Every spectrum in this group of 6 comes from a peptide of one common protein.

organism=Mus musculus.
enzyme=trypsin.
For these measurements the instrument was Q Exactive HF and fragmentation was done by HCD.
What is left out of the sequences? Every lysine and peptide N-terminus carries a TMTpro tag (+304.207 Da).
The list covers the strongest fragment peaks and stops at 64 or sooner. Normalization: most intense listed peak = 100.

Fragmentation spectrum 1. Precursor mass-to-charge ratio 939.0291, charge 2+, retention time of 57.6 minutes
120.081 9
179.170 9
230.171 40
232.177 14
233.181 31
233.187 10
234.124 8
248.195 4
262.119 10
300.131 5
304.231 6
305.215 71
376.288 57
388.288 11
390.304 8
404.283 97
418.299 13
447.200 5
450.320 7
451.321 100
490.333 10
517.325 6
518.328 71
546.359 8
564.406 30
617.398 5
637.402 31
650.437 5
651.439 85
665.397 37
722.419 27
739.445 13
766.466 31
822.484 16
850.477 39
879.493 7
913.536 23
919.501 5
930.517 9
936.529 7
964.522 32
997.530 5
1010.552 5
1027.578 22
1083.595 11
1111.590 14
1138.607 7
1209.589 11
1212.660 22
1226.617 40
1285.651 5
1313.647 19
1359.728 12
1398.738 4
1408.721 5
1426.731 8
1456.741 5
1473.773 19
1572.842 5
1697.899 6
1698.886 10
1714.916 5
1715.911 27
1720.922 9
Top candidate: VNFGQNFDSLK - 99%
Matched peaks:
ion	m/z
Imm-F	120.081
int. NF-CO	234.124
int. NF	262.119
int. GQN	300.131
whole tag	305.215
a1	376.288
b1	404.283
int. NFGQ	447.200
y1	451.321
a2	490.333
b2	518.328
y2	564.406
a3	637.402
y3	651.439
b3	665.397
b4	722.419
y4	766.466
a5	822.484
b5	850.477
y5	913.536
parent-NH3²⁺	930.517
a6	936.529
b6	964.522
y6-NH3	1010.552
y6	1027.578
a7	1083.595
b7	1111.590
y7-NH3	1138.607
b8-NH3	1209.589
y8	1212.660
b8	1226.617
a9	1285.651
b9	1313.647
y9	1359.728
a10	1398.738
b10-H2O	1408.721
b10	1426.731
y10-NH3	1456.741
y10	1473.773

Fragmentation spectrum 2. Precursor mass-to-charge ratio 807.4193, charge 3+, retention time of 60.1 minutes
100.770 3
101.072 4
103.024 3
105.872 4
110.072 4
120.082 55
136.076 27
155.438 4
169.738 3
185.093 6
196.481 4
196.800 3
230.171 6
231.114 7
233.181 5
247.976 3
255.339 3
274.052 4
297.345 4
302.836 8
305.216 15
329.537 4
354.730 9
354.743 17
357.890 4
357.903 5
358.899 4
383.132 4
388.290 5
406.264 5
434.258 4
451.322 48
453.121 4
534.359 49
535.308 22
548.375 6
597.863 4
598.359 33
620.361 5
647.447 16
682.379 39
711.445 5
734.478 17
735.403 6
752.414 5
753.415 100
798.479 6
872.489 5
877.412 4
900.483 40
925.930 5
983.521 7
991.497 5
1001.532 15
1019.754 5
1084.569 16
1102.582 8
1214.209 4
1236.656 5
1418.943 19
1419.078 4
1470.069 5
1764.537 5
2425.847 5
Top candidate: TEFAFTTYDNQSIM[+15.9949]K - 99%
Matched peaks:
ion	m/z
Imm-Q	101.072
Imm-F	120.082
Imm-Y	136.076
whole tag	305.216
b1	406.264
y1	451.322
y2-CH4SO	534.359
b2	535.308
y2	598.359
y3-CH4SO	647.447
b3	682.379
y3	711.445
y4-CH4SO	734.478
b4-H2O	735.403
b4	753.415
y4	798.479
a5	872.489
b5	900.483
b6-H2O	983.521
b6	1001.532
b7-H2O	1084.569
b7	1102.582

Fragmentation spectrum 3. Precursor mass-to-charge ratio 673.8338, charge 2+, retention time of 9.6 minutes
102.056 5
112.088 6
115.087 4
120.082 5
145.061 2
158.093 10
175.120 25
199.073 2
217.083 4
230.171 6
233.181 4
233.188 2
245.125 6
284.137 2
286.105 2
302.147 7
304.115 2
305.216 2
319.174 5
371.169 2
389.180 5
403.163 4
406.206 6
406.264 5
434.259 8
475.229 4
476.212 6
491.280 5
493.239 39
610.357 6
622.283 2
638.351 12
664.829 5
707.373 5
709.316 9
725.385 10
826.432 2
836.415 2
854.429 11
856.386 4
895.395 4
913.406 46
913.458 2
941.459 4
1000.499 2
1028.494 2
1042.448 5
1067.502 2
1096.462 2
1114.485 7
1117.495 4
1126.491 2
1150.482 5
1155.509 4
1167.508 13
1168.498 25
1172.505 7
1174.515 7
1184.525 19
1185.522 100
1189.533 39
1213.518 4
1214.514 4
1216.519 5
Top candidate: EGFSESSGSR - 99%
Matched peaks:
ion	m/z
Imm-E	102.056
Imm-R-NH3	112.088
Imm-F	120.082
int. SG	145.061
y1-NH3	158.093
y1	175.120
int. SE-H2O	199.073
int. SE	217.083
y2-NH3	245.125
int. SES-H2O	286.105
y3-NH3	302.147
int. SES	304.115
whole tag	305.216
y3	319.174
y4-NH3	389.180
y4	406.206
a1	406.264
b1	434.259
y5-H2O	475.229
y5-NH3	476.212
b2	491.280
y5	493.239
a3	610.357
y6	622.283
b3	638.351
parent-H2O²⁺	664.829
b4-H2O	707.373
y7	709.316
b4	725.385
a5	826.432
b5-H2O	836.415
b5	854.429
y8	856.386
y9-H2O	895.395
y9	913.406
a6	913.458
b6	941.459
a7	1000.499
b7	1028.494
b8-H2O	1067.502

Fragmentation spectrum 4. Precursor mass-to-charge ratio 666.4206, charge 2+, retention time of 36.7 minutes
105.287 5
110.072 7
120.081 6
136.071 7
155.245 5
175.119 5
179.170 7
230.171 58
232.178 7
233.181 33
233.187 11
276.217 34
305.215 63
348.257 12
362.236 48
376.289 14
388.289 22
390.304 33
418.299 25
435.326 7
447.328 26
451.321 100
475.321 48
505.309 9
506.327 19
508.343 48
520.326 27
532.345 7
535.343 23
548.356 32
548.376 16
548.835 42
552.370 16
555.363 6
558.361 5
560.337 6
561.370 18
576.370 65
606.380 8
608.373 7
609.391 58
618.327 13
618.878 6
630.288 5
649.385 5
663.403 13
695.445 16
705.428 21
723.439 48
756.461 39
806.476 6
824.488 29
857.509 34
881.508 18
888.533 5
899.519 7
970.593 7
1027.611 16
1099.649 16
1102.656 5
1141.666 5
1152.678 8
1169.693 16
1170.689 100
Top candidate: GLTFTGK - 90%
Matched peaks:
ion	m/z
Imm-F	120.081
whole tag	305.215
b1	362.236
a2	447.328
y1	451.321
b2	475.321
y2	508.343
a3	548.376
b3-H2O	558.361
b3	576.370
y3	609.391
a4	695.445
b4-H2O	705.428
b4	723.439
y4	756.461
b5-H2O	806.476
b5	824.488
y5	857.509
b6	881.508
y6	970.593

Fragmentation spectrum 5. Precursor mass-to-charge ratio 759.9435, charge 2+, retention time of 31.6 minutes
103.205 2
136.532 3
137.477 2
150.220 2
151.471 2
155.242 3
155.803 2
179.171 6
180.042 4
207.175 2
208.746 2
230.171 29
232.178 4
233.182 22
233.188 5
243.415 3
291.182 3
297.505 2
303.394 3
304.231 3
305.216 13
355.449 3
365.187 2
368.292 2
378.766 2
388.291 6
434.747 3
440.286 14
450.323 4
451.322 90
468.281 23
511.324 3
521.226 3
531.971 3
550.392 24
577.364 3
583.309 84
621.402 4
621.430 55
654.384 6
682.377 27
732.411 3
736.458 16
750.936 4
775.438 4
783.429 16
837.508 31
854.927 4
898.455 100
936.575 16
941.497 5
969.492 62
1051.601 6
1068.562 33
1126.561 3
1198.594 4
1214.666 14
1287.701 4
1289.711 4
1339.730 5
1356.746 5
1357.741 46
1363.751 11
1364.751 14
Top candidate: YDVTDAVK - 99%
Matched peaks:
ion	m/z
whole tag	305.216
a1	440.286
y1	451.322
b1	468.281
y2	550.392
b2	583.309
y3	621.430
a3	654.384
b3	682.377
y4	736.458
parent-H2O²⁺	750.936
b4	783.429
y5	837.508
b5	898.455
y6	936.575
a6	941.497
b6	969.492
y7	1051.601
b7	1068.562

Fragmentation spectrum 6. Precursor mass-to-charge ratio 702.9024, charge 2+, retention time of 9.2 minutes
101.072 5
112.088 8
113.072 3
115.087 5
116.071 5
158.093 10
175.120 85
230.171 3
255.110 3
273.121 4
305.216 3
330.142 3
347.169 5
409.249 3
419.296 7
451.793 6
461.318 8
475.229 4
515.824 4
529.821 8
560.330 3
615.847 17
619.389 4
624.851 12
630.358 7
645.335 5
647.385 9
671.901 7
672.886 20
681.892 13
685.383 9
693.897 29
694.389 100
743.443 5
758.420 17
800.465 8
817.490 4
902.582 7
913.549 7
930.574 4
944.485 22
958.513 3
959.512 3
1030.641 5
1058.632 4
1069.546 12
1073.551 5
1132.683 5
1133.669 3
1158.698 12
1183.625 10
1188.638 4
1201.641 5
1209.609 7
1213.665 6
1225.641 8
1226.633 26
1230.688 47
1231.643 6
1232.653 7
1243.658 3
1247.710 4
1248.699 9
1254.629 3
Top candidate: RGEIGLQGDR - 99%
Matched peaks:
ion	m/z
Imm-Q	101.072
Imm-R-NH3	112.088
y1-NH3	158.093
y1	175.120
y2-NH3	273.121
whole tag	305.216
y3-NH3	330.142
y3	347.169
b5²⁺	409.249
b1	461.318
y4	475.229
b7²⁺	529.821
b9²⁺	615.847
a3	619.389
b3-NH3	630.358
y6	645.335
b3	647.385
parent-H2O²⁺	693.897
parent-NH3²⁺	694.389
b4-NH3	743.443
y7	758.420
b5-NH3	800.465
b5	817.490
a6	902.582
b6-NH3	913.549
b6	930.574
y9	944.485
a7	1030.641
b7	1058.632
b9-NH3	1213.665
b9	1230.688

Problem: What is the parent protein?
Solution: Collagen alpha-5(VI) chain (Col6a5, A6H584).